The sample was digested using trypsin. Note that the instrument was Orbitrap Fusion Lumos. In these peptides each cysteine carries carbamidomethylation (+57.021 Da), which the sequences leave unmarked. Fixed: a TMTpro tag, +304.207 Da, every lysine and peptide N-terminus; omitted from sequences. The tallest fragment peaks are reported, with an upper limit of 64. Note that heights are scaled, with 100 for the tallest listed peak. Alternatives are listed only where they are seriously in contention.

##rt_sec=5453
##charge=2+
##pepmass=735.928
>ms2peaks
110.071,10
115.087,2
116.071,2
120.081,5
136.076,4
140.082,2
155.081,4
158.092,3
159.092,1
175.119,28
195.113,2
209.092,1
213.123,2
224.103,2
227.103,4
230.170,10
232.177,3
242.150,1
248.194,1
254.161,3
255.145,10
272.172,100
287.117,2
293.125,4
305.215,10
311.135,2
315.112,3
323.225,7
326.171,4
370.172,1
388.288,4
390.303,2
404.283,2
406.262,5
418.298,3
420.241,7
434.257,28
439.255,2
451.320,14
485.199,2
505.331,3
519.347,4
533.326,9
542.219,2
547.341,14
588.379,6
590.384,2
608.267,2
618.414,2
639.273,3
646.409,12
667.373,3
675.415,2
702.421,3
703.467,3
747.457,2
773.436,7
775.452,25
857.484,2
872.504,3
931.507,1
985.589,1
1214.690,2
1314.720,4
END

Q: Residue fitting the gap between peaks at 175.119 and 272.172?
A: The gap amounts to 97.053; the matching residue is proline (P) at residue mass 97.053.

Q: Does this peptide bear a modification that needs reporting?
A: The answer is no.

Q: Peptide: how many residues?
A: It contains 10 residues.

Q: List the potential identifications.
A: EIPEVLVDPR
Posterior probability: 99%
Other possibilities: none

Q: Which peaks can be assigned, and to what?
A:
* 158.09 = y1-17
* 175.12 = y1
* 209.09 = int. PE-18
* 227.10 = int. PE
* 254.16 = y2-18
* 255.15 = y2-17
* 272.17 = y2
* 305.22 = tag ion
* 326.17 = int. PEV
* 370.17 = y3-17
* 406.26 = a1
* 434.26 = b1
* 439.26 = int. IPEV
* 519.35 = a2
* 547.34 = b2
* 773.44 = b4
* 872.50 = b5
* 985.59 = b6

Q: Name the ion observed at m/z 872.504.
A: The peak at m/z 872.504 is b5: the first 5 residues (EIPEV), charge 1+.

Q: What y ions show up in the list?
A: y1 and y2.

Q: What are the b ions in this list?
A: b1, b2, b4, b5 and b6.